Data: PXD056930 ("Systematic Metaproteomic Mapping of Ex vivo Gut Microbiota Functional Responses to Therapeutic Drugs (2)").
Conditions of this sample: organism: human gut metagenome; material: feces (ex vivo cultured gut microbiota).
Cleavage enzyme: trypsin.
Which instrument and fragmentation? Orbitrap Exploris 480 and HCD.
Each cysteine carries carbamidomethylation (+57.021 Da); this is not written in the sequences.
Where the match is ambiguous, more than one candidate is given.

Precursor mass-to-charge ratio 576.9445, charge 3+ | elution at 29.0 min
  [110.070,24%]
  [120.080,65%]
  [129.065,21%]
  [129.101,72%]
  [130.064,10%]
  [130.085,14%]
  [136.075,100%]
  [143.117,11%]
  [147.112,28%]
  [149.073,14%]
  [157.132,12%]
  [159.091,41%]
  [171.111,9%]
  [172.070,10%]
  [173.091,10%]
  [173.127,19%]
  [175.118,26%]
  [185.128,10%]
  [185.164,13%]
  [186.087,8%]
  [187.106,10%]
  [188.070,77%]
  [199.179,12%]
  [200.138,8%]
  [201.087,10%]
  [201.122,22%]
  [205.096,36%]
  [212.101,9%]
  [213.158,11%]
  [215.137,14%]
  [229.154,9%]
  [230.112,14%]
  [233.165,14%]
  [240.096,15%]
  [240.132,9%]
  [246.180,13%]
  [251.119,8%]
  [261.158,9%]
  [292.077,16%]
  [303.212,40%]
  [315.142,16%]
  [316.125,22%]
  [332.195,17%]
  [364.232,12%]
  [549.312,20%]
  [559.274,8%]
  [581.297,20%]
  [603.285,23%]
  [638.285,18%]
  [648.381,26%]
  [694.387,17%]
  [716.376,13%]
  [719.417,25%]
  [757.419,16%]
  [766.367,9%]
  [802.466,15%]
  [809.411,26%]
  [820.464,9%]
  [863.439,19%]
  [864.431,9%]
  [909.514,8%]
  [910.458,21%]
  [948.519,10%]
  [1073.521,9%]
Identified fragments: 136.075 = immonium Y | 175.118 = y(1) | 240.096 = b(2)-NH3 | 303.212 = y(2) | 581.297 = y(4) | 638.285 = b(6)-H2O | 694.387 = y(5) | 809.411 = y(6) | 910.458 = y(7) | 1073.521 = y(8)
Rank 1: QQGNLDYTDLYDKR
Match confidence: 0.99
Also possible: -
Modified residues: none; Explained intensity: 23%; Bonds covered: 7 of 13; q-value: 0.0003; Measured neutral mass: 1727.812 Da